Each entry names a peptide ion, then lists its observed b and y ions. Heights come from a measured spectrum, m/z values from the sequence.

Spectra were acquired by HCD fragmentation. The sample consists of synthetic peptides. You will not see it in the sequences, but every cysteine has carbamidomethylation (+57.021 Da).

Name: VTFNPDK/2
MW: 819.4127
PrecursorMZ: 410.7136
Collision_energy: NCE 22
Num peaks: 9
147.113 2 y1
201.123 39 b2
310.656 2 y5(2+)
359.193 19 y3
361.179 5 y6(2+)
462.235 1 b4
473.235 11 y4
620.304 100 y5
721.352 74 y6

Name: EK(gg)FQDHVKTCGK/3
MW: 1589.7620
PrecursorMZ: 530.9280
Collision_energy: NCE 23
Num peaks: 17
147.113 3 y1
346.692 4 y6(2+)
372.188 15 b2
415.221 43 y7(2+)
450.204 6 b6(2+)
465.213 8 y4
472.735 15 y8(2+)
499.738 6 b7(2+)
519.256 100 b3
536.764 18 y9(2+)
593.308 21 y5
610.298 96 y10(2+)
692.376 11 y6
694.325 6 b10(2+)
722.836 11 b11(2+)
731.367 4 y11(2+)
762.342 6 b5

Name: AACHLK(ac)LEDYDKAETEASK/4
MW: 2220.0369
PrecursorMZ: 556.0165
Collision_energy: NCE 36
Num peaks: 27
143.081 32 b2
147.113 56 y1
234.145 63 y2
305.182 50 y3
362.184 19 b6(2+)
432.227 21 y8(2+)
434.225 8 y4
440.171 30 b4
489.741 29 y9(2+)
535.272 39 y5
553.255 43 b5
571.272 49 y10(2+)
628.786 36 y11(2+)
640.318 43 y16(3+)
664.315 61 y6
693.307 32 y12(2+)
693.661 11 y17(3+)
717.341 25 y18(3+)
723.361 72 b6
735.352 100 y7
749.849 22 y13(2+)
834.902 20 y14(2+)
836.445 19 b7
863.447 39 y8
891.444 25 y15(2+)
978.474 31 y9
1256.564 7 y11

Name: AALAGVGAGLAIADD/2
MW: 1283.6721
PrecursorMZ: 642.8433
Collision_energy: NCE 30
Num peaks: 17
134.045 40 y1
143.081 6 b2
249.072 100 y2
256.166 42 b3
320.109 46 y3
327.203 16 b4
384.224 21 b5
433.193 14 y4
483.293 39 b6
504.230 9 y5
540.314 11 b7
611.351 15 b8
668.373 22 b9
781.457 36 b10
802.394 7 y9
852.494 48 b11
965.578 10 b12

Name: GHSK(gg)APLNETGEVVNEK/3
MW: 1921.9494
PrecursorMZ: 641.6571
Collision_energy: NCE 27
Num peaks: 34
147.113 6 y1
195.088 30 b2
276.155 5 y2
282.120 5 b3
298.151 3 b5(2+)
346.677 9 b6(2+)
390.198 24 y3
403.219 22 b7(2+)
438.227 7 y8(2+)
460.241 22 b8(2+)
489.267 26 y4
502.748 2 y9(2+)
524.258 7 b4
524.762 33 b9(2+)
575.286 22 b10(2+)
588.335 25 y5
595.295 40 b5
603.797 4 b11(2+)
664.838 18 y12(2+)
668.318 11 b12(2+)
700.357 8 y13(2+)
717.378 21 y6
717.852 5 b13(2+)
767.386 3 b14(2+)
774.399 100 y7
805.432 33 b7
864.942 12 y15(2+)
875.447 86 y8
919.474 7 b8
1004.490 38 y9
1048.517 7 b9
1118.532 37 y10
1231.616 4 y11
1328.669 5 y12

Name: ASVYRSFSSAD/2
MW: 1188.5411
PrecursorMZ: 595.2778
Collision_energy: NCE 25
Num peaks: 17
134.045 79 y1
159.076 83 b2
205.082 100 y2
258.145 13 b3
292.114 26 y3
379.146 26 y4
449.725 15 b8(2+)
493.241 16 b9(2+)
528.759 34 b10(2+)
577.309 33 b5
769.348 20 y7
811.410 48 b7
898.442 58 b8
932.411 68 y8
985.474 87 b9
1031.479 31 y9
1056.511 24 b10

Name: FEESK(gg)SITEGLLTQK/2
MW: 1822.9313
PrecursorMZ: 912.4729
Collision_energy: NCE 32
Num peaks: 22
147.113 13 y1
275.171 17 y2
277.118 53 b2
376.219 59 y3
406.161 24 b3
489.303 36 y4
493.193 6 b4
602.387 8 y5
659.409 43 y6
666.380 8 y11(2+)
709.896 8 y12(2+)
735.331 15 b5
788.451 27 y7
822.363 7 b6
889.499 92 y8
935.447 5 b7
1002.583 42 y9
1089.615 100 y10
1331.753 16 y11
1335.643 4 b11
1418.785 15 y12
1547.828 7 y13